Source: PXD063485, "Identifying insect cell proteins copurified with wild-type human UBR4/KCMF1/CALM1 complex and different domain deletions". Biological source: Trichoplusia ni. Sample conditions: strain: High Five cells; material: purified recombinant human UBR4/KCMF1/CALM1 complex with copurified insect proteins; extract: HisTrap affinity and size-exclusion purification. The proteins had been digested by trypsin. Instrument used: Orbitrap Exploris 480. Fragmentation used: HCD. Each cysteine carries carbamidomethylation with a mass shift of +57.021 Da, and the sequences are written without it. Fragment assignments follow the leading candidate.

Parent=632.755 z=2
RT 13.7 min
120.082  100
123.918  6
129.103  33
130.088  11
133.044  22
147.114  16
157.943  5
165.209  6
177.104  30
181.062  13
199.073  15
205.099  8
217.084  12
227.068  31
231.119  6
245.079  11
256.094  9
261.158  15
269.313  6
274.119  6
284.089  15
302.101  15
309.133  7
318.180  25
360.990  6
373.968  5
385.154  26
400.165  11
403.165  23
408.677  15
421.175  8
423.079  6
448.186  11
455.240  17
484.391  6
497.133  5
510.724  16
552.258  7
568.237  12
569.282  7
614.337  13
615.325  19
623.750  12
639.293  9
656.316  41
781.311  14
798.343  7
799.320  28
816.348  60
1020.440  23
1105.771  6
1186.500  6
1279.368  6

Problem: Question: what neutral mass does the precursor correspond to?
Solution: Applying (m/z − 1.00728) × 2 yields 1263.495 Da.

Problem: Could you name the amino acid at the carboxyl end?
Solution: K = lysine.

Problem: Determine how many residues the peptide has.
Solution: The peptide has 11 residues.

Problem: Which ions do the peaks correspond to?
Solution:
120.08,immonium F
816.35,y7
656.32,y6
129.10,y1-H2O
227.07,b2-H2O
177.10,internal-GF-CO
799.32,y7-NH3
318.18,y3
1020.44,y9
133.04,immonium C(cam)
455.24,y4
147.11,y1
510.72,y9^2
261.16,y2
408.68,y7^2
284.09,b3-H2O
302.10,b3
623.75,prec-H2O^2
217.08,a2
568.24,y10^2
400.17,y7-NH3^2
130.09,y1-NH3
245.08,b2
639.29,y6-NH3
205.10,internal-GF
569.28,y5
309.13,internal-NHG
798.34,y7-H2O
552.26,y5-NH3

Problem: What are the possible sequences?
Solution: EDGFCSNHGNK
Certainty: near certain, 99%
Lower-ranked matches: none